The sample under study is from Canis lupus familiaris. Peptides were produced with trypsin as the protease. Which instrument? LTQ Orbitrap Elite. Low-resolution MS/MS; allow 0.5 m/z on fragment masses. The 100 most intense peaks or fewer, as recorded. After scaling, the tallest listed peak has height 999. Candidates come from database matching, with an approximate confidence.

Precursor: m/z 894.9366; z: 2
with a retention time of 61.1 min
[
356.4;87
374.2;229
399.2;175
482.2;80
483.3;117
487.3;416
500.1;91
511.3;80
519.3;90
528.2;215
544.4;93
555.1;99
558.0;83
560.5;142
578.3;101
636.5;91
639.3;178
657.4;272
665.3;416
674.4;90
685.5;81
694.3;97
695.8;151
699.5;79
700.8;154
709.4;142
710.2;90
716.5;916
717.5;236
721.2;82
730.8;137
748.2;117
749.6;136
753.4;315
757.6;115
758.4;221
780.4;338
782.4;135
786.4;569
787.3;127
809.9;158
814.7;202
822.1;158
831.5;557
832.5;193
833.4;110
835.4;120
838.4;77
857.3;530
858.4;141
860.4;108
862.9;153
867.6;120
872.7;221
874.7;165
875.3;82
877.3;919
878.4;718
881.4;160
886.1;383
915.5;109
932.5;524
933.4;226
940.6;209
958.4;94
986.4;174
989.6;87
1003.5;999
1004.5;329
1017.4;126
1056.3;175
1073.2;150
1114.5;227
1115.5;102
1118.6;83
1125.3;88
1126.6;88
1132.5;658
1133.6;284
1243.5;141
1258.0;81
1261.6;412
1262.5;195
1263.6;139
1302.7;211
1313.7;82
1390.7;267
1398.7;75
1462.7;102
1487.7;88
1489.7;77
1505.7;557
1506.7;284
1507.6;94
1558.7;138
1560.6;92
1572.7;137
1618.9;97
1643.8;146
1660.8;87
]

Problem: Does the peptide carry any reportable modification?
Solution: Yes. To report: carbamidomethylation on the N-terminus.

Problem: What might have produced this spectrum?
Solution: [+57.0215]-LLDEEEATDNDLRAK
Estimated probability: 0.85
Could also be: something else [0.15]

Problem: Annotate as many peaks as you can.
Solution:
374.2 → y3+
487.3 → y4+
716.5 → y6+
831.5 → y7+
932.5 → y8+
1003.5 → y9+
1132.5 → y10+
1261.6 → y11+
1390.7 → y12+
1505.7 → y13+
753.4 → y13++
1618.9 → y14+
399.2 → b3+
528.2 → b4+
657.4 → b5+
786.4 → b6+
857.3 → b7+
958.4 → b8+
1302.7 → b11+
356.4 → y3-H2O+
699.5 → y6-NH3+
915.5 → y8-NH3+
1487.7 → y13-H2O+
511.3 → b4-NH3+
639.3 → b5-H2O+
1398.7 → b12-NH3+
758.4 → a6+
886.1 → p-H2O++
717.5 → y6+ isotope
787.3 → b6+ isotope
832.5 → y7+ isotope
858.4 → b7+ isotope
933.4 → y8+ isotope
1004.5 → y9+ isotope
1133.6 → y10+ isotope
1262.5 → y11+ isotope
1506.7 → y13+ isotope

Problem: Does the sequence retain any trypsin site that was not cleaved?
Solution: 1, located after R13.